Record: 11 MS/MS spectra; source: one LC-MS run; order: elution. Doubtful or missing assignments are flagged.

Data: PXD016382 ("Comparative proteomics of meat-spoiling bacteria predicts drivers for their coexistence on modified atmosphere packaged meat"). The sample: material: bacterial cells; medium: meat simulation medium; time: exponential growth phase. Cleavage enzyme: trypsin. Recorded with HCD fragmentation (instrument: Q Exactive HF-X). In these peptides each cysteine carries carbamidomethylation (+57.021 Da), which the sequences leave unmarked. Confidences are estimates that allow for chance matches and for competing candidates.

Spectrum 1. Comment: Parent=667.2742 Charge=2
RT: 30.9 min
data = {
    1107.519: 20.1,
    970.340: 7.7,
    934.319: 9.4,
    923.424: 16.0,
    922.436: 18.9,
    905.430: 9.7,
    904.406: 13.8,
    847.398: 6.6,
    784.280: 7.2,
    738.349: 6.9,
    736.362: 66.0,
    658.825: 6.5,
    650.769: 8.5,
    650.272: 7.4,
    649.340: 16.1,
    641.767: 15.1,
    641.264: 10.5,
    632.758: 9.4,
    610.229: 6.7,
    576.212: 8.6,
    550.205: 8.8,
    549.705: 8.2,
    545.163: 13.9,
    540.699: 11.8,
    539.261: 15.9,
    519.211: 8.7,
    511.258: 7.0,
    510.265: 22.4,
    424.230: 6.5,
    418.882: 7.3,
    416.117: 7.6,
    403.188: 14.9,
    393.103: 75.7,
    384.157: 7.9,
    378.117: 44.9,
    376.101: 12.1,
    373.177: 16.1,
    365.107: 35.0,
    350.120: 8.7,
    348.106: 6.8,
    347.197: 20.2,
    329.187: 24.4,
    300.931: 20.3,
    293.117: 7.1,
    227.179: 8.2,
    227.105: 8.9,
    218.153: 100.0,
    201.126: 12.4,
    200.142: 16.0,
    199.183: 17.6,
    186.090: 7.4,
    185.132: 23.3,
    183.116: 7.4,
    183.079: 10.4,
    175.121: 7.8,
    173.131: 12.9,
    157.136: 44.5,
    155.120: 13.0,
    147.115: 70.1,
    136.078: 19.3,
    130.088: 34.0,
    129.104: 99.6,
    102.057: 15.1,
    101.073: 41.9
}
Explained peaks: none
ID: unassigned
Neutral mass: 1332.534 Da

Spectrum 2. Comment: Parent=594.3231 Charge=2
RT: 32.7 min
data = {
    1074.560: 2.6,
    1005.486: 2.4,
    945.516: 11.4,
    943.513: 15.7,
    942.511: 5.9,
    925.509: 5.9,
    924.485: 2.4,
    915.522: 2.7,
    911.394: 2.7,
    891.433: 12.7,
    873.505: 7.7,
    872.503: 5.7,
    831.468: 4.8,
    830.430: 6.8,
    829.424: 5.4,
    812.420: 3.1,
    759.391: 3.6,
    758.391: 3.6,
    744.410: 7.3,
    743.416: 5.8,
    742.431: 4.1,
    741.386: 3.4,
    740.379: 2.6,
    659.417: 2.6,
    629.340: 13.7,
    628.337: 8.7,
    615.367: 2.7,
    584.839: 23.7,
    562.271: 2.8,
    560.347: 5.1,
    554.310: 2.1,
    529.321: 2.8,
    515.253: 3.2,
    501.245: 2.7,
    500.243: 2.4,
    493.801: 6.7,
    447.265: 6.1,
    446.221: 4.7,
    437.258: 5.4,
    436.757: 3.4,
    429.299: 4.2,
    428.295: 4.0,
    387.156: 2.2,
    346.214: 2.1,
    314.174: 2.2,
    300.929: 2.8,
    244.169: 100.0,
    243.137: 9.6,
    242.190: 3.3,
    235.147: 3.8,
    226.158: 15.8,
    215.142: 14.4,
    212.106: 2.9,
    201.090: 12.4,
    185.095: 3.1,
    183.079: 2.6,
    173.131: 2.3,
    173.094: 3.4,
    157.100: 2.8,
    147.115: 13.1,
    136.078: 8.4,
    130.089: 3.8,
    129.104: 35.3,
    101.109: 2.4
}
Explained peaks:
147.115	y1 +K
346.214	y3 +AQ
447.265	y4 +T
560.347	y5 +I
659.417	y6 +V
831.468	y8 +GD
945.516	y9 +N
1074.560	y10 +E
243.137	b2 +LE
741.386	b7
129.104	y1-H2O
130.089	y1-NH3
215.142	a2
101.109	K immonium
ID: LENGDVITAQK (prob. 0.90)
Backbone bonds with an ion: 8 of 10 | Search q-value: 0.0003 | Neutral mass: 1186.632 Da | Order taken from the database: G4-D5, A9-Q10

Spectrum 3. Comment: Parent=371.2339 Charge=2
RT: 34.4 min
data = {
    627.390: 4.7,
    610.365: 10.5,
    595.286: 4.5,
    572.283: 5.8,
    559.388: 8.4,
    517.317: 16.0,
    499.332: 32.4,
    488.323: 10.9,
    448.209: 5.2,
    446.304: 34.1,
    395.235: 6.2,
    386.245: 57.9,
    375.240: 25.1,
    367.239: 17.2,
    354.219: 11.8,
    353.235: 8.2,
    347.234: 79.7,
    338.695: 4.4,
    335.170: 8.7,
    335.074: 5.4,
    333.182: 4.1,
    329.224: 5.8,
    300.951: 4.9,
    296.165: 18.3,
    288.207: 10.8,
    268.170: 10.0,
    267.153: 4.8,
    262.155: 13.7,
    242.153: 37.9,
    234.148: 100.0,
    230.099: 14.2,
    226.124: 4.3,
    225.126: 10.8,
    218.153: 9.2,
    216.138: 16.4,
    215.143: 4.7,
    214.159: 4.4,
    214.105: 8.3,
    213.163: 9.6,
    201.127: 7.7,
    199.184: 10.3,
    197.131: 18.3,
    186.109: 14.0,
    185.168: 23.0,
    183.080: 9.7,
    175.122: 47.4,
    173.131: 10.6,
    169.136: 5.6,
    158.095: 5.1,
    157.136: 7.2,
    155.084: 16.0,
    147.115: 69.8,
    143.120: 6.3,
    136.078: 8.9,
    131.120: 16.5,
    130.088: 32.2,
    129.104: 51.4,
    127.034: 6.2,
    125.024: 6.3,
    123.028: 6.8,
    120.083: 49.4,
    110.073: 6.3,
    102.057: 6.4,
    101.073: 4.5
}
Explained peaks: none
ID: no peptide assigned
Neutral mass: 740.453 Da

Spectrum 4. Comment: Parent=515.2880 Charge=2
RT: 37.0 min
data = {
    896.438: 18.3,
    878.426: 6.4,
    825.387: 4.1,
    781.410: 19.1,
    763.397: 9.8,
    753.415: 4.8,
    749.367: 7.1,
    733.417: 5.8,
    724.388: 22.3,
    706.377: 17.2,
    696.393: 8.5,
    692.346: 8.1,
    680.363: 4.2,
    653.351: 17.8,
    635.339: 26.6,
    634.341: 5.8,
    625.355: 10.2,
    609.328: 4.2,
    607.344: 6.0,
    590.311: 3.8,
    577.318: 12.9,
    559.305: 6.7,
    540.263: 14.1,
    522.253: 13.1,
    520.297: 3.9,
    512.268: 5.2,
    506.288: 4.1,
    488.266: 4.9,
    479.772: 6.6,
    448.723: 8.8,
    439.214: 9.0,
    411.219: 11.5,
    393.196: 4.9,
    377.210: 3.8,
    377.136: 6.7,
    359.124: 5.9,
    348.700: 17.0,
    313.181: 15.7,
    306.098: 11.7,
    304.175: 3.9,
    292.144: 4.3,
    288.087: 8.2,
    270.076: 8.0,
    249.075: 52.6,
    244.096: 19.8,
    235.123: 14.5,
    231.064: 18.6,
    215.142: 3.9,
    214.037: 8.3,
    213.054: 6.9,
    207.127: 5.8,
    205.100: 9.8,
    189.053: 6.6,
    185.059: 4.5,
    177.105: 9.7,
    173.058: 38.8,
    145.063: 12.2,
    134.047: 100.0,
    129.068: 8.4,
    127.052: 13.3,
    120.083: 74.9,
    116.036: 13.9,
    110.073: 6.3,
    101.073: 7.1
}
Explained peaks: none
ID: unknown
Neutral mass: 1028.561 Da

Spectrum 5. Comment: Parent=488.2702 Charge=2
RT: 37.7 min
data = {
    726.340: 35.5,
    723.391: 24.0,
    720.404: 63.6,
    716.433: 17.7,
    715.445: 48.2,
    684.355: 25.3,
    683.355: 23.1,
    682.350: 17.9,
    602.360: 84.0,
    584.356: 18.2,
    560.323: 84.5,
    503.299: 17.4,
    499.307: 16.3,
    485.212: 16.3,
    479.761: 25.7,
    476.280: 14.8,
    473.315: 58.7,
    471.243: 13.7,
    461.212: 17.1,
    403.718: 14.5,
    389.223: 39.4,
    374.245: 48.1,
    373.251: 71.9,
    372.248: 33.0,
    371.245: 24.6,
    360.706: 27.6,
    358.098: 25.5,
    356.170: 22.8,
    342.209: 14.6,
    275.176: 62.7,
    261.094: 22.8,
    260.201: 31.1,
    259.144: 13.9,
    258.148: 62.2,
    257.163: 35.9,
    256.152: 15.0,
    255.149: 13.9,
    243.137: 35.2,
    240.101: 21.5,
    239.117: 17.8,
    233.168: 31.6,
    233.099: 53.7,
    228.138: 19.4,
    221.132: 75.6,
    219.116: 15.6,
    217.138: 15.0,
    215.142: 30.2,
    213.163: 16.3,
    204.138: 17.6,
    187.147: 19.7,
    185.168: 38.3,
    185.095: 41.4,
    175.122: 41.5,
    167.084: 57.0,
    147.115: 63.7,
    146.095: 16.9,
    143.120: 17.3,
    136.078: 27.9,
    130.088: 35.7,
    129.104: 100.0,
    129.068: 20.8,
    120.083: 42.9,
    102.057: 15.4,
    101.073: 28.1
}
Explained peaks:
147.115	y1 +K
275.176	y2 +Q
374.245	y3 +V
473.315	y4 +V
602.360	y5 +E
715.445	y6 +I
261.094	b2 +EM
129.104	y1-H2O
130.088	y1-NH3
257.163	y2-H2O
258.148	y2-NH3
356.170	b3-H2O
485.212	b4-H2O
683.355	b6-H2O
102.057	a1
233.099	a2
479.761	precursor-NH3++
342.209	internal IEV
101.073	Q immonium
ID: EMIEVVQK (prob. 0.98)
Backbone bonds with an ion: 6 of 7 | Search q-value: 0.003 | Neutral mass: 974.526 Da | Order taken from the database: E1-M2

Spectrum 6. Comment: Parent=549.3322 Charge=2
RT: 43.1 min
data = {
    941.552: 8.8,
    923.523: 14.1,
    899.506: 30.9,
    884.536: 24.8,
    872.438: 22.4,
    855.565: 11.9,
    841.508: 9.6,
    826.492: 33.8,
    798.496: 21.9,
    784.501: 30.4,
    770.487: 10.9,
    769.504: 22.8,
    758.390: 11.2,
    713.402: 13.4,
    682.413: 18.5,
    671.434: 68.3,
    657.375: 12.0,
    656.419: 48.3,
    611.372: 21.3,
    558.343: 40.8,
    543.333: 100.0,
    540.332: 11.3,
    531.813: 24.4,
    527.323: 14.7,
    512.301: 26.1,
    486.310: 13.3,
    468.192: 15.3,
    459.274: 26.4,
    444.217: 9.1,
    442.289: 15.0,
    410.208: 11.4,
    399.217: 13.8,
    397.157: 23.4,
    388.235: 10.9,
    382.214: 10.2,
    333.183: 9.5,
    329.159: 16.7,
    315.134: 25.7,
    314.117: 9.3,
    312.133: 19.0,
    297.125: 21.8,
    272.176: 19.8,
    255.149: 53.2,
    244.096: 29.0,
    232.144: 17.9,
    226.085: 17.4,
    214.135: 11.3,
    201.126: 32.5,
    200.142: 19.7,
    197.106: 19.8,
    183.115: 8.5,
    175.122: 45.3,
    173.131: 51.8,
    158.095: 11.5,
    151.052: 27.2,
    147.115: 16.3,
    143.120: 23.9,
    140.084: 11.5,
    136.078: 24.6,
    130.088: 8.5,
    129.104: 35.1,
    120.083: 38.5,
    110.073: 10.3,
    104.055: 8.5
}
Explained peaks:
175.122	y1 +R
272.176	y2 +P
442.289	y4 +GL
543.333	y5 +T
656.419	y6 +L
769.504	y7 +L
884.536	y8 +D
214.135	b2 +GR
329.159	b3 +D
713.402	b7
826.492	b8 +L
158.095	y1-NH3
255.149	y2-NH3
512.301	y9-NH3++
197.106	b2-NH3
312.133	b3-NH3
798.496	a8
540.332	precursor-H2O++
ID: GRDLLTGLPR (prob. 0.99)
Backbone bonds with an ion: 8 of 9 | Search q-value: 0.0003 | Neutral mass: 1096.650 Da | Order taken from the database: G1-R2

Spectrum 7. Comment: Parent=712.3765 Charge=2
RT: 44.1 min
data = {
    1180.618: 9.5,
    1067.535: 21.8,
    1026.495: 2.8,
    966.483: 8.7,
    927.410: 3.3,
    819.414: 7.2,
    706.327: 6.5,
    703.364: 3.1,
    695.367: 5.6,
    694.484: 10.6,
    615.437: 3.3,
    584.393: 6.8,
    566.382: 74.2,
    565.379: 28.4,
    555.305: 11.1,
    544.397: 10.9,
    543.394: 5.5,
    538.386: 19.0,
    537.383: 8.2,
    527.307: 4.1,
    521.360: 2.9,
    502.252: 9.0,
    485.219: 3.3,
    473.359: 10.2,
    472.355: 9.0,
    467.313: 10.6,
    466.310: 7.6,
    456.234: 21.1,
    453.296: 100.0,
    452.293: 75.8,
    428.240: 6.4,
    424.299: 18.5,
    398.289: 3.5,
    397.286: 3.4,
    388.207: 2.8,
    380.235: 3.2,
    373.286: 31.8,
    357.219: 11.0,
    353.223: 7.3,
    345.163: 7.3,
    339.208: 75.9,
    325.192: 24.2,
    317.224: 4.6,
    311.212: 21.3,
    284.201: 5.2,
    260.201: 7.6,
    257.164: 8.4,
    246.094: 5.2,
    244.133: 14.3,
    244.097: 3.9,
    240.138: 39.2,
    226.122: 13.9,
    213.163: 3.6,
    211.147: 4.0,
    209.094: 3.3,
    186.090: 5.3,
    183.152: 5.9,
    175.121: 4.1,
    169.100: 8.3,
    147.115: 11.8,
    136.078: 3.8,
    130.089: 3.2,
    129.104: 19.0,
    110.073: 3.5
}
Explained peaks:
147.115	y1 +K
260.201	y2 +L
317.224	y3 +G
706.327	y6 +CND
819.414	y7 +I
966.483	y8 +F
1067.535	y9 +T
1180.618	y10 +I
244.133	b2 +DK
357.219	b3 +I
129.104	y1-H2O
130.089	y1-NH3
226.122	b2-H2O
339.208	b3-H2O
703.364	precursor-H2O++
ID: DKITFICNDGLK (prob. 0.99)
Backbone bonds with an ion: 8 of 11 | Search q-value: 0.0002 | Neutral mass: 1422.738 Da | Order taken from the database: D1-K2, C7-D9

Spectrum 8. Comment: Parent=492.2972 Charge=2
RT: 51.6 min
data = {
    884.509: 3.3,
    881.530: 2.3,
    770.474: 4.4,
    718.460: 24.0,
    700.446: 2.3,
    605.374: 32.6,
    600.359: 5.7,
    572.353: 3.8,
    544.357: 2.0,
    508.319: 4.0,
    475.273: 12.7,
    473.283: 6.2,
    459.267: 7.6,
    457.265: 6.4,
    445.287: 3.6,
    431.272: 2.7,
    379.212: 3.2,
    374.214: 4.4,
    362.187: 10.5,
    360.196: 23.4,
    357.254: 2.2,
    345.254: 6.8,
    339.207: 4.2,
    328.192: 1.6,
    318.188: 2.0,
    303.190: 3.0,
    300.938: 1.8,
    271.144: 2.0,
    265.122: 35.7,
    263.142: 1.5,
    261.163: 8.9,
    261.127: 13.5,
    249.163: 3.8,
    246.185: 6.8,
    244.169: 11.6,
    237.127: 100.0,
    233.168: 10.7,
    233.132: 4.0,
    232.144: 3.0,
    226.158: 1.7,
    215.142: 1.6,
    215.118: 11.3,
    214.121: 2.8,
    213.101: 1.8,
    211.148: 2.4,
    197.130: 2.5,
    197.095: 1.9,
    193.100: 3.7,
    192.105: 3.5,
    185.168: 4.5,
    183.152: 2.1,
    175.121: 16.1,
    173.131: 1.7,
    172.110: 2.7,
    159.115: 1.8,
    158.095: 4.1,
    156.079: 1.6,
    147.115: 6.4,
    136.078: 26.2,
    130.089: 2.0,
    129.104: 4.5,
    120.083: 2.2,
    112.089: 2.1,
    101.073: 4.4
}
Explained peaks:
147.115	y1 +K
244.169	y2 +P
357.254	y3 +L
600.359	y5 +GW
770.474	y7 +GL
884.509	y8 +N
214.121	b2 +VN
271.144	b3 +G
129.104	y1-H2O
130.089	y1-NH3
226.158	y2-H2O
197.095	b2-NH3
ID: VNGLGWLPK (prob. 0.90)
Backbone bonds with an ion: 7 of 8 | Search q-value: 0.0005 | Neutral mass: 982.580 Da | Order taken from the database: G5-W6

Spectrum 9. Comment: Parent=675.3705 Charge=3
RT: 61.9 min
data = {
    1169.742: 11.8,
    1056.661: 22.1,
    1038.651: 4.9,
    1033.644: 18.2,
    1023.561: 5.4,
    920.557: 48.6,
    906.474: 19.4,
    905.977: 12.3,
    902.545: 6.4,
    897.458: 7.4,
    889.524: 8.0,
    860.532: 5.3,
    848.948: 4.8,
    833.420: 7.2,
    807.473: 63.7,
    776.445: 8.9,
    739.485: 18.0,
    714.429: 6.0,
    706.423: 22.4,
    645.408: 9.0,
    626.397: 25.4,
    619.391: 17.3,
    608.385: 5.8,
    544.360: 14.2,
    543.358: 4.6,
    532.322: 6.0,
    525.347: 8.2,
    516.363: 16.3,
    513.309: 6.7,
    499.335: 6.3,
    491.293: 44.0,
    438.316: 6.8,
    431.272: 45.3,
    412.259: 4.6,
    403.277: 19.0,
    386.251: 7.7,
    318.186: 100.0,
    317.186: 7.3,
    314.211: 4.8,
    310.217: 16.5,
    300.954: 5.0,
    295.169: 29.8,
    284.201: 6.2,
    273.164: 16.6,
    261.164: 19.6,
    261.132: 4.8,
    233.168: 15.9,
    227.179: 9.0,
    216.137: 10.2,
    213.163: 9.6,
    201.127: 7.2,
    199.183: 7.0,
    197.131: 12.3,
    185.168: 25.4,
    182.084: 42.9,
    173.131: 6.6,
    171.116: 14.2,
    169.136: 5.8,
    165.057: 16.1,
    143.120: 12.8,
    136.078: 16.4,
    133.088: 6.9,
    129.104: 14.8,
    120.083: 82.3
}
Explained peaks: none
ID: no confident match
Neutral mass: 2023.090 Da

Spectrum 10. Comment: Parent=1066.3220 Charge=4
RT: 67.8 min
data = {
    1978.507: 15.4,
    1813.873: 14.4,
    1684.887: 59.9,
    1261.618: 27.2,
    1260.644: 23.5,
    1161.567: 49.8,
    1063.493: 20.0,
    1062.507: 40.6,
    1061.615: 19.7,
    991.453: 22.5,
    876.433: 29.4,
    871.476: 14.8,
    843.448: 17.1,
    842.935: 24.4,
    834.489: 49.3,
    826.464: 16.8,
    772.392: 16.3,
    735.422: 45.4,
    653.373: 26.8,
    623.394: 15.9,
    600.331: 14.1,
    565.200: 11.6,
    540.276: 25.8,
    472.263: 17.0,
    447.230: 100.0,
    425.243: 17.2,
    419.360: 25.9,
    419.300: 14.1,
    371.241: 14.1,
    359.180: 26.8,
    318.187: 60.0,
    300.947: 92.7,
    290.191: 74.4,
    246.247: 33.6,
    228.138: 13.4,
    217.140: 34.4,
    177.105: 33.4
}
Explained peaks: none
ID: unidentified
Neutral mass: 4261.259 Da

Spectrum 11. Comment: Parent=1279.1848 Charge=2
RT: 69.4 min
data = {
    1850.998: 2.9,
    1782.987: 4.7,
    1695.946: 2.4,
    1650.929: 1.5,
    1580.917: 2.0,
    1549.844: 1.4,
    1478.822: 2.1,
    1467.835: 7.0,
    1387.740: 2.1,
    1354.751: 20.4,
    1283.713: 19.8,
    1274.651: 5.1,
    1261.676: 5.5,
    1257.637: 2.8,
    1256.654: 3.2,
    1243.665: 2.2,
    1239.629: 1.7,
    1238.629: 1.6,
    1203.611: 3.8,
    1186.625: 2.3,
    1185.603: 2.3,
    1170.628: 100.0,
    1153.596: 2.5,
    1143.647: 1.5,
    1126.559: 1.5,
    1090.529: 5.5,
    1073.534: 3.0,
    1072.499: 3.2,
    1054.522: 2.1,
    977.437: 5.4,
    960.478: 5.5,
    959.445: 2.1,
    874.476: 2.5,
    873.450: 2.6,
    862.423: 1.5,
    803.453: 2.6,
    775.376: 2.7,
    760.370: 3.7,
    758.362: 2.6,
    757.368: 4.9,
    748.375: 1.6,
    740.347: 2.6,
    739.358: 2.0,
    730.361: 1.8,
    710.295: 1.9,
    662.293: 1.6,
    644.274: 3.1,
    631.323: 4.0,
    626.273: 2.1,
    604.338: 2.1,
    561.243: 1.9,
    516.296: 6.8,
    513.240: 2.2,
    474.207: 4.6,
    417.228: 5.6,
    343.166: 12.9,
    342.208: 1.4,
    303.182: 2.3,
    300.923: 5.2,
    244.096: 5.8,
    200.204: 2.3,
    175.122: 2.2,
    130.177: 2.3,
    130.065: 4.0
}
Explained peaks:
175.122	y1 +R
303.182	y2 +Q
417.228	y3 +N
516.296	y4 +V
631.323	y5 +D
760.370	y6 +E
873.450	y7 +L
960.478	y8 +S
1170.628	y10 +PL
1283.713	y11 +I
1354.751	y12 +A
1467.835	y13 +L
1580.917	y14 +L
1695.946	y15 +D
1782.987	y16 +S
244.096	b2 +NE
343.166	b3 +V
474.207	b4 +M
561.243	b5 +S
662.293	b6 +T
775.376	b7 +L
977.437	b9 +SD
1090.529	b10 +L
1203.611	b11 +L
1274.651	b12 +A
1387.740	b13 +I
1153.596	y10-NH3
644.274	b6-H2O
757.368	b7-H2O
1185.603	b11-H2O
1257.637	b12-NH3
342.208	internal DLL
ID: NEVMSTLSDLLAIPLSLEDVNQR (prob. 0.99)
Backbone bonds with an ion: 20 of 22 | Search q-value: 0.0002 | Neutral mass: 2556.355 Da | Order taken from the database: N1-E2, P14-L15